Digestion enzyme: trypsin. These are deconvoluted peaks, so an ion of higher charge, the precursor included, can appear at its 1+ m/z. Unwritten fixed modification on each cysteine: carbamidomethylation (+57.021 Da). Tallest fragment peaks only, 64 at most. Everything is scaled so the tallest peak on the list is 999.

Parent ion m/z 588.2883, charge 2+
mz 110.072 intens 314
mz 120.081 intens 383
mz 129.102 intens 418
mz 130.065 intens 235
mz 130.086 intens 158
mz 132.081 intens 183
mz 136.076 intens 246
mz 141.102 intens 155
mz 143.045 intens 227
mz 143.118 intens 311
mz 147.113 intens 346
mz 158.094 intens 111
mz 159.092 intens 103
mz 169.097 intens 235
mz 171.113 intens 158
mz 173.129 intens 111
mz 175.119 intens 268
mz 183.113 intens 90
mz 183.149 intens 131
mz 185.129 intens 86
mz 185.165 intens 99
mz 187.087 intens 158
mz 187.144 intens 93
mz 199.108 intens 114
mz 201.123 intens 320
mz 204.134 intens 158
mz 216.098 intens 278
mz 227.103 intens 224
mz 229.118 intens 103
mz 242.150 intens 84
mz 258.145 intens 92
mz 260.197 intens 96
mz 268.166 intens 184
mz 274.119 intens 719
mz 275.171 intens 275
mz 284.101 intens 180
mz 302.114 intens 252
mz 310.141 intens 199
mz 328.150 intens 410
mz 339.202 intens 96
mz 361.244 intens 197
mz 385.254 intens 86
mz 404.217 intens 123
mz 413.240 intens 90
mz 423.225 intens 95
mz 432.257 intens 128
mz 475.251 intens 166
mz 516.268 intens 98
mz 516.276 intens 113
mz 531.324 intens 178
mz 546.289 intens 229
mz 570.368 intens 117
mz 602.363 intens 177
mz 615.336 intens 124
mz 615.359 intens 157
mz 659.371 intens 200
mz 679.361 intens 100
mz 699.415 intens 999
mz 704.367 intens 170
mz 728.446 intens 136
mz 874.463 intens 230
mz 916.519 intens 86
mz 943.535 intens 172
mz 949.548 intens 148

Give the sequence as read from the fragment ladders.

The neutral mass calculated from the precursor m/z 588.2883 and charge 2+ is 1174.562 Da.

We read the y series from the C-terminus, starting from water plus a proton (19.018):
y1 147.113: +128.095 = K
y2 204.134: +57.021 = G
y3 275.171: +71.037 = A
y4 404.217: +129.046 = E
y5 475.251: +71.034 = A
y6 546.289: +71.038 = A
y7 659.371: +113.082 = L/I
y9 874.463: +215.092 = a gap that could be N + T, or Q + S
Remaining mass between the last y ion and MH+: 301.11 = a gap that could be D + W

Reading, N- to C-terminus: [301.11 Da][215.092 Da]LAAEAGK (unresolved stretches are given as masses). I and L are not distinguished.

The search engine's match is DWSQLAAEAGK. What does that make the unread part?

The gap of 301.11 is DW, calculated 301.106.
The gap of 215.092 is SQ, calculated 215.091.
Peptide mass: 1174.562 Da (calculated).

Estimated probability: 99%
Peaks accounted for: y1 +K (147.113) | y2 +G (204.134) | y3 +A (275.171) | y4 +E (404.217) | y5 +A (475.251) | y6 +A (546.289) | y7 +L (659.371) | y9 +SQ (874.463) | b2 +DW (302.114) | y1-H2O (129.102) | y1-NH3 (130.086) | y3-NH3 (258.145) | b2-H2O (284.101) | a2 (274.119) | immonium W (159.092)